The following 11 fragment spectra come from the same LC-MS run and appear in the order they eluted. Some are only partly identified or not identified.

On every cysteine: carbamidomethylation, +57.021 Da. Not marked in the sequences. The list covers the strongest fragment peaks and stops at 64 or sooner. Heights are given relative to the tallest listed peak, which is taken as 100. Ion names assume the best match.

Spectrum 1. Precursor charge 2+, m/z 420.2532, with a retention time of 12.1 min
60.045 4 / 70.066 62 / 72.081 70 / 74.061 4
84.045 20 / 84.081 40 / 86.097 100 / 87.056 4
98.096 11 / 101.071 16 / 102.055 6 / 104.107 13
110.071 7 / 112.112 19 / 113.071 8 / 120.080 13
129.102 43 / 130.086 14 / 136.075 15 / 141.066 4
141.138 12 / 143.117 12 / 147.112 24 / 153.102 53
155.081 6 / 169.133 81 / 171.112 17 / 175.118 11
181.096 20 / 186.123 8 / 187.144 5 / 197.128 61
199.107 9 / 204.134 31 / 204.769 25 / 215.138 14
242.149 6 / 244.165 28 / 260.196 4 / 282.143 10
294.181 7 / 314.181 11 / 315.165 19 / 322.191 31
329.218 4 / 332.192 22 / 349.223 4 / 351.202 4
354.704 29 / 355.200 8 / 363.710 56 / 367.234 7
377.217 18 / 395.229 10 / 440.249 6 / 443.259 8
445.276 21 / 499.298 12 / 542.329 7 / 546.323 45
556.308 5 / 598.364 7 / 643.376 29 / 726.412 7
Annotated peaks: no assignments
Match: unassigned

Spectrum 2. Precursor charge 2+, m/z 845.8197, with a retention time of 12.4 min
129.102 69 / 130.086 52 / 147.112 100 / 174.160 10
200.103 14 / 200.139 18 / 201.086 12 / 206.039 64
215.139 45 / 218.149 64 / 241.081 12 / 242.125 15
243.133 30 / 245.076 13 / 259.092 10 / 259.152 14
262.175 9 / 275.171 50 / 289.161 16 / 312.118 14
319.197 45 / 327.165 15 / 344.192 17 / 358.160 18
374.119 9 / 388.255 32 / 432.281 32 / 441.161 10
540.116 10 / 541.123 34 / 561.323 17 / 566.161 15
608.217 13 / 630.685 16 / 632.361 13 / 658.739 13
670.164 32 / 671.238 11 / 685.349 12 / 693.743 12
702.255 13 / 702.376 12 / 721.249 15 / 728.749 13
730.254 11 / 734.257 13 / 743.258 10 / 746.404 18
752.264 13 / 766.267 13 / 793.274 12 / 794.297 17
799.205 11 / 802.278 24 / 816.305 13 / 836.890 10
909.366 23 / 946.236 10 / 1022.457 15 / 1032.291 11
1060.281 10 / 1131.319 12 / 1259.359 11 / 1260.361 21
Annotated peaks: 147.112 is y1+ +K; 218.149 is y2+ +A; 319.197 is y3+ +T; 432.281 is y4+ +L; 561.323 is y5+ +E; 632.361 is y6+ +A; 746.404 is y7+ +N; 243.133 is b2+ +LE; 358.160 is b3+ +D; 540.116 is b4+ +E[+52.9115]; 1259.359 is b10+; 129.102 is y1-H2O+; 130.086 is y1-NH3+; 200.139 is y2-H2O+; 215.139 is a2+
Match: LEDEEEM[+15.9949]NAELTAK plus an iron(III) ion in place of three protons (+52.911 Da), site not determined (fairly confident)

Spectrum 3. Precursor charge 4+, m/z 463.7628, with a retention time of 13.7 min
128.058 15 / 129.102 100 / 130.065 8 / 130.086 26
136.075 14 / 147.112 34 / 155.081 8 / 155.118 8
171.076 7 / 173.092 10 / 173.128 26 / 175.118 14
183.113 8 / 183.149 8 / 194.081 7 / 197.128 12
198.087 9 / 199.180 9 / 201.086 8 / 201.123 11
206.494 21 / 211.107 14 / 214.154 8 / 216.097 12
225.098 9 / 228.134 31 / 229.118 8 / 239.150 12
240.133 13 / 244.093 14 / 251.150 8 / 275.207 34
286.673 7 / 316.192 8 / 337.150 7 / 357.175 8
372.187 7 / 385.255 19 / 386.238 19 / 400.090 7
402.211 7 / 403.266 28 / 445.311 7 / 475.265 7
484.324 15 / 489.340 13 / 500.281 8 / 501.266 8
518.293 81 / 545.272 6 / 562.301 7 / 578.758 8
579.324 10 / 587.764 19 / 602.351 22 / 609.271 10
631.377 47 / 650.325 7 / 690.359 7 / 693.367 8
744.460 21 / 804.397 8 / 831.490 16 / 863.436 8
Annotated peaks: 147.112 is y1+ +K; 275.207 is y2+ +K; 403.266 is y3+ +Q; 518.293 is y4+ +N[+0.9840]; 631.377 is y5+ +I; 316.192 is y5++; 744.460 is y6+ +L; 831.490 is y7+ +S; 228.134 is b2+ +VQ; 129.102 is y1-H2O+; 130.086 is y1-NH3+; 385.255 is y3-H2O+; 386.238 is y3-NH3+; 500.281 is y4-H2O+; 501.266 is y4-NH3+; 211.107 is b2-NH3+; 357.175 is internal IN[+0.9840]Q; 372.187 is internal N[+0.9840]QK
Match: VQLLHSQNTSLIN[+0.9840]QKK (fairly confident)
PTMs: deamidation on N13 | Chemical formula: C80H138N24O26 | Precursor mass error: +0.4 ppm | Intensity explained: 52%

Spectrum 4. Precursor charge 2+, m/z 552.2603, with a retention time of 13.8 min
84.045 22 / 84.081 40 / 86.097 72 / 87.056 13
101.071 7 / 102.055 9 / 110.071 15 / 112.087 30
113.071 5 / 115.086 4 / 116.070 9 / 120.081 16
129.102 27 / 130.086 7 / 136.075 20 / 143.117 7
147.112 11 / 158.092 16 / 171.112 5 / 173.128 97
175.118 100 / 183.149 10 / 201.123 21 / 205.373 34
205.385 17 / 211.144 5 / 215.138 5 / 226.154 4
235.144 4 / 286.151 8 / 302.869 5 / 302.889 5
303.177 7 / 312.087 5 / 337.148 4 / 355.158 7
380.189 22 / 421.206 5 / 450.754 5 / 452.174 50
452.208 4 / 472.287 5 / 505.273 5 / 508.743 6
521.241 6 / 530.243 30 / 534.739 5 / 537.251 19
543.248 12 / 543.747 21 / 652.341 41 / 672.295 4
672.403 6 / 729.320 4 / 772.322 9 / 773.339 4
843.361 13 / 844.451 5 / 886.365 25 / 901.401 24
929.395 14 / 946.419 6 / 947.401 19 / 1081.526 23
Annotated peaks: 175.118 is y1+ +R; 303.177 is y2+ +Q; 505.273 is y4+ +TT; 652.341 is y5+ +F; 508.743 is y8++ +LND[+21.9819]; 201.123 is b2+ +SL; 452.174 is b4+ +ND[+21.9819]; 929.395 is b8+; 158.092 is y1-NH3+; 286.151 is y2-NH3+; 772.322 is y6-NH3+; 886.365 is y7-NH3+; 173.128 is a2+; 901.401 is a8+; 543.248 is parent-H2O++; 543.747 is parent-NH3++; 84.045 is immonium Q-NH3; 86.097 is immonium L/I; 87.056 is immonium N; 101.071 is immonium Q; 112.087 is immonium R-NH3; 120.081 is immonium F
Match: SLNDFTTQR and a sodium ion in place of a proton (+21.982 Da), position not fixed by the fragments (fairly confident)

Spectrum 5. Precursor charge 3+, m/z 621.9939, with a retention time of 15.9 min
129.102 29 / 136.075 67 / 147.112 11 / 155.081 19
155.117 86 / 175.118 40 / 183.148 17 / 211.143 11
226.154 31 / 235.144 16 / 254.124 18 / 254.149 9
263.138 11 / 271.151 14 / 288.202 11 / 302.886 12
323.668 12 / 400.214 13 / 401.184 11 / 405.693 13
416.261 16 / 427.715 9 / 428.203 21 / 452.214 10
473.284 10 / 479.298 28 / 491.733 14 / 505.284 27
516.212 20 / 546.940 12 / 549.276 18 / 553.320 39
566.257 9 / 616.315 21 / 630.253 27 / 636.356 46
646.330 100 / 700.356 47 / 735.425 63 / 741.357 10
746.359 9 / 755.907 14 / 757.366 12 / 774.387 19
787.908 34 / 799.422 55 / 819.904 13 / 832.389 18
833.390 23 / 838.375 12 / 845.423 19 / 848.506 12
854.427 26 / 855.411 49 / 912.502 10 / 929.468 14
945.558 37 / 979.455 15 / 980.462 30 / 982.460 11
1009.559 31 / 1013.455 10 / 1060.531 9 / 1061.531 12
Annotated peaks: no assignments
Match: unidentified

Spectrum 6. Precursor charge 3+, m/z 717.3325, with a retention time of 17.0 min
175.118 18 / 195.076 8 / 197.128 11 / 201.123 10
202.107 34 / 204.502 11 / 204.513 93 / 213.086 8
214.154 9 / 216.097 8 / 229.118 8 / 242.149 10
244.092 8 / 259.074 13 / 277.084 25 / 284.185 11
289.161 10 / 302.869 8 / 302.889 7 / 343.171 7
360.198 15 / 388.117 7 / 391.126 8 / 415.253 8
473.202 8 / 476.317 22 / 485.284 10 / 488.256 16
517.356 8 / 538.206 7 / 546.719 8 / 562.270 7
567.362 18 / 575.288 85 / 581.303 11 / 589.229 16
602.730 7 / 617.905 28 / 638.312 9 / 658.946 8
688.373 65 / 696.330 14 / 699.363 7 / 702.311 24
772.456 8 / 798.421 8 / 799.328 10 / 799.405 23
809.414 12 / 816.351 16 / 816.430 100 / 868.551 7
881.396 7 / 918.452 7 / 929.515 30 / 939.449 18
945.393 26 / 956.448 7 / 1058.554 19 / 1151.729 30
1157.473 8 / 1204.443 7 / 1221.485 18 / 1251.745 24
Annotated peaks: 175.118 is y1+ +R; 289.161 is y2+ +N; 360.198 is y3+ +A; 488.256 is y4+ +Q; 575.288 is y5+ +S; 688.373 is y6+ +L; 816.430 is y7+ +Q; 929.515 is y8+ +I; 1058.554 is y9+ +E; 589.229 is b5+; 702.311 is b6+ +L; 816.351 is b7+ +N; 945.393 is b8+ +E; 473.202 is b8++; 546.719 is b9++ +M[+15.9949]; 343.171 is y3-NH3+; 798.421 is y7-H2O+; 799.405 is y7-NH3+; 799.328 is b7-NH3+; 538.206 is b9-NH3++; 1157.473 is b10-CH4SO+; 1204.443 is b10-NH3+; 602.730 is b10-NH3++; 201.123 is internal LS; 214.154 is internal IQ-CO; 216.097 is internal SQ; 229.118 is internal DL; 242.149 is internal IQ; 244.092 is internal NE; 259.074 is internal EM[+15.9949]-H2O; 277.084 is internal EM[+15.9949]; 391.126 is internal NEM[+15.9949]
Match: [+27.9949]-KMEGDLNEM[+15.9949]EIQLSQANR (leaning)

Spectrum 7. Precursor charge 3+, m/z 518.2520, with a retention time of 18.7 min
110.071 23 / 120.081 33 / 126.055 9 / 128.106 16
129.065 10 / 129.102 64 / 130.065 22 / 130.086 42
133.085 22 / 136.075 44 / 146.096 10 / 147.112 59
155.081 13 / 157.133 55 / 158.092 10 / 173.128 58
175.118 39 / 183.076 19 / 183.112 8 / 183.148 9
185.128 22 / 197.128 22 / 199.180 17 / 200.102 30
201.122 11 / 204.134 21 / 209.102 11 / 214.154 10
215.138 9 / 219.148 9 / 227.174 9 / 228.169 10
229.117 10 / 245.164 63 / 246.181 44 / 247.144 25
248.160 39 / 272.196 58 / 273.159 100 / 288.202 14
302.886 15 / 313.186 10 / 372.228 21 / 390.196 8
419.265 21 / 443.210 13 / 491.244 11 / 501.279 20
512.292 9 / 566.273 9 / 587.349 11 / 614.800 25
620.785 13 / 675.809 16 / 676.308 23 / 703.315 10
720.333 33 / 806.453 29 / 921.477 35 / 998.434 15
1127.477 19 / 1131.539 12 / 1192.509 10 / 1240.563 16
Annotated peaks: 147.112 is y1+ +K; 248.160 is y2+ +T; 491.244 is y4+ +NE; 998.434 is y8+; 1127.477 is y9+ +E; 1240.563 is y10+ +L; 620.785 is y10++; 720.333 is y12++ +AQ; 185.128 is b2+ +IA; 313.186 is b3+ +Q; 129.102 is y1-H2O+; 130.086 is y1-NH3+; 675.809 is y11-H2O++; 676.308 is y11-NH3++; 157.133 is a2+
Match: IAQLEEQLDNETK + a sodium ion in place of a proton (+21.982 Da) (site open) (fairly confident)

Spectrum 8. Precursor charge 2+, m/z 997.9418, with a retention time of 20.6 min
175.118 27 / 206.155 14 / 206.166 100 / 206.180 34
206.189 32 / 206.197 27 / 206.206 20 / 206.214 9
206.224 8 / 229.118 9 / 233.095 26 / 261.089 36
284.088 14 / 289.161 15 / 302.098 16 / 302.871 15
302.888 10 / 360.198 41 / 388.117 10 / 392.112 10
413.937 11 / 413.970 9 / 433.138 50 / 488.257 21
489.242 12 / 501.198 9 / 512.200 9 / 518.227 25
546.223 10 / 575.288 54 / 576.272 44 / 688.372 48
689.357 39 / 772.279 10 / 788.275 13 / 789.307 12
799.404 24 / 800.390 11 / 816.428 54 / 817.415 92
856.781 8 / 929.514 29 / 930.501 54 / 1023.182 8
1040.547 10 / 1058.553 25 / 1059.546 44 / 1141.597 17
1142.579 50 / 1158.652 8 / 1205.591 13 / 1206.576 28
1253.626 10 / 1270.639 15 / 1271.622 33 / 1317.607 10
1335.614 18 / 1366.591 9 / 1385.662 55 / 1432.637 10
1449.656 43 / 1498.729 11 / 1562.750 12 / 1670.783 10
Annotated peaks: 175.118 is y1+ +R; 289.161 is y2+ +N; 360.198 is y3+ +A; 489.242 is y4+ +Q[+0.9840]; 576.272 is y5+ +S; 689.357 is y6+ +L; 817.415 is y7+ +Q; 930.501 is y8+ +I; 1059.546 is y9+ +E; 1206.576 is y10+ +M[+15.9949]; 1335.614 is y11+ +E; 1449.656 is y12+ +N; 1562.750 is y13+ +L; 261.089 is b2+ +ME; 433.138 is b4+ +GD; 546.223 is b5+ +L; 789.307 is b7+ +NE; 799.404 is y7-H2O+; 800.390 is y7-NH3+; 1142.579 is y10-CH4SO+; 1271.622 is y11-CH4SO+; 1317.607 is y11-H2O+; 1385.662 is y12-CH4SO+; 1432.637 is y12-NH3+; 772.279 is b7-NH3+; 233.095 is a2+; 518.227 is a5+; 229.118 is internal DL; 284.088 is internal EGD-H2O; 302.098 is internal EGD
Match: MEGDLNEM[+15.9949]EIQLSQ[+0.9840]ANR (tentative) / MEGDLNEM[+15.9949]EIQ[+0.9840]LSQANR (doubtful)

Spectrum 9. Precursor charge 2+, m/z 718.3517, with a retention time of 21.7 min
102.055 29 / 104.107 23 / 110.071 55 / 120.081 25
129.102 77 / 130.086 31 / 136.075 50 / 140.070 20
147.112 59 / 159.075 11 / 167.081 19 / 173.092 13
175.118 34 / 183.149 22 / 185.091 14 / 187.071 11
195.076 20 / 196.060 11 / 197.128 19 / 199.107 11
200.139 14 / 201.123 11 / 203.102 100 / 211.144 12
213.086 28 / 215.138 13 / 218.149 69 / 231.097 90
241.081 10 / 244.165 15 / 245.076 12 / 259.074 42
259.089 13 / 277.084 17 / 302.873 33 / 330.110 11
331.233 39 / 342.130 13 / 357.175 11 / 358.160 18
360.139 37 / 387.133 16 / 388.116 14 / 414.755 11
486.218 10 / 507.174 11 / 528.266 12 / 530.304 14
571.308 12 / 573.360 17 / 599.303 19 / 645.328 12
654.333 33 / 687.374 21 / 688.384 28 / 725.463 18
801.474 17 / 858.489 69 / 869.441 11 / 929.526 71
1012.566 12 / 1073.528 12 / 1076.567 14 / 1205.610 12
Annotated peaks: 147.112 is y1+ +K; 218.149 is y2+ +A; 331.233 is y3+ +I; 573.360 is y5+ +EI; 688.384 is y6+ +D; 801.474 is y7+ +L; 858.489 is y8+ +G; 929.526 is y9+ +A; 1076.567 is y10+ +M[+15.9949]; 1205.610 is y11+ +E; 231.097 is b2+ +TE; 360.139 is b3+ +E; 507.174 is b4+ +M[+15.9949]; 129.102 is y1-H2O+; 130.086 is y1-NH3+; 200.139 is y2-H2O+; 201.123 is y2-NH3+; 1012.566 is y10-CH4SO+; 213.086 is b2-H2O+; 342.130 is b3-H2O+; 203.102 is a2+; 245.076 is internal DE; 259.074 is internal EM[+15.9949]-H2O; 277.084 is internal EM[+15.9949]; 357.175 is internal AGLD; 358.160 is internal LDE; 102.055 is immonium E
Match: TEEM[+15.9949]AGLDEIIAK (confident)
PTMs: oxidation on M4 | Chemical formula: C60H102N14O24S | Precursor mass error: -1.6 ppm | Intensity explained: 58% | Termini: one end was not made by the enzyme

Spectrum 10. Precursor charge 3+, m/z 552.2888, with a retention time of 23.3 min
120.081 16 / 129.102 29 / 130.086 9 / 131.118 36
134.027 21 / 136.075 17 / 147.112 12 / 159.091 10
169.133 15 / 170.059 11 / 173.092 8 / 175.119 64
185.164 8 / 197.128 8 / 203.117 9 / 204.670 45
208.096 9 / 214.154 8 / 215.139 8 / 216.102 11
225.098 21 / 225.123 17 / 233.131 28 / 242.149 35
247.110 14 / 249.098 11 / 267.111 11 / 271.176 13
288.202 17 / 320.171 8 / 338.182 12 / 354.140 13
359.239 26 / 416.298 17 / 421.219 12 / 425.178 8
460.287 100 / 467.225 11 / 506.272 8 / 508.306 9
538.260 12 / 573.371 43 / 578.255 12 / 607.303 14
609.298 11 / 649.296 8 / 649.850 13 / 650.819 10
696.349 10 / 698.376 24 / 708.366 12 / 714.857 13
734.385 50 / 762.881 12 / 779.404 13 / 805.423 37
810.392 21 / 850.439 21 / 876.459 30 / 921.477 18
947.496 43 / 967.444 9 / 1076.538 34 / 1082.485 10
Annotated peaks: no assignments
Match: unassigned

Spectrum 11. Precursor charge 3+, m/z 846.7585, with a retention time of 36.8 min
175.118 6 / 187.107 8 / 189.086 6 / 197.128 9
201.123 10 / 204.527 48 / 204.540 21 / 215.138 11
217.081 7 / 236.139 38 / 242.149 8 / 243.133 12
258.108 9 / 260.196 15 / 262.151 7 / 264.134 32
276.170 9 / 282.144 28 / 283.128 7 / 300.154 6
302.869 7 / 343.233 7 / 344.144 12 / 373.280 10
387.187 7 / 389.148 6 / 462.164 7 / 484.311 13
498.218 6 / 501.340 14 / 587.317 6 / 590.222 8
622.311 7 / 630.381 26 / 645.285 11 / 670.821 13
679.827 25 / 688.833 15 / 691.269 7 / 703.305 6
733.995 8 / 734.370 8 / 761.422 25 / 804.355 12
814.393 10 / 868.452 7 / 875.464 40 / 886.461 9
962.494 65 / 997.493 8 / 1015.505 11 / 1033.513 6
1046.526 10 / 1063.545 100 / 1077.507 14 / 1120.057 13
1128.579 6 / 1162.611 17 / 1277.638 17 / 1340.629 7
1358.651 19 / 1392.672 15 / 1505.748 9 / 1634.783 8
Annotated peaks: 260.196 is y2+ +IK; 373.280 is y3+ +I; 501.340 is y4+ +Q; 630.381 is y5+ +E; 761.422 is y6+ +M; 875.464 is y7+ +N; 962.494 is y8+ +S; 1063.545 is y9+ +T; 1162.611 is y10+ +V; 1277.638 is y11+ +D; 1392.672 is y12+ +D; 1505.748 is y13+ +L; 1634.783 is y14+ +E; 1120.057 is y19++; 300.154 is b2+ +EK[+42.0106]; 387.187 is b3+ +S; 1033.513 is b8+; 688.833 is b11++ +LDD; 484.311 is y4-NH3+; 1046.526 is y9-NH3+; 282.144 is b2-H2O+; 283.128 is b2-NH3+; 498.218 is b4-H2O+; 645.285 is b5-H2O+; 886.461 is b7-H2O+; 1015.505 is b8-H2O+; 622.311 is b10-H2O++; 1358.651 is b11-H2O+; 679.827 is b11-H2O++; 189.086 is internal TS; 201.123 is internal VT; 215.138 is internal LE-CO; 217.081 is internal SE; 242.149 is internal QI; 243.133 is internal LE; 258.108 is internal EQ; 276.170 is internal FK; 344.144 is internal LDD; 389.148 is internal MEQ; 462.164 is internal SNME
Match: EK[+42.0106]SEFKLELDDVTSNMEQIIK (tentative) / [+42.0106]-EKSEFKLELDDVTSNMEQIIK (doubtful)

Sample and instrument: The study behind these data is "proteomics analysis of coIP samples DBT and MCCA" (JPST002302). Species: Mus musculus. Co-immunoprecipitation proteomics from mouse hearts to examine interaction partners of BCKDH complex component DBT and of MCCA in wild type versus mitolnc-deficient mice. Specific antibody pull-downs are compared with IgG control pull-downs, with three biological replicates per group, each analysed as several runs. Experimental condition: treatment: anti-MCCA antibody pull-down. Digestion enzyme: trypsin. The peptide ions were fragmented by HCD; the mass spectrometer was Q Exactive.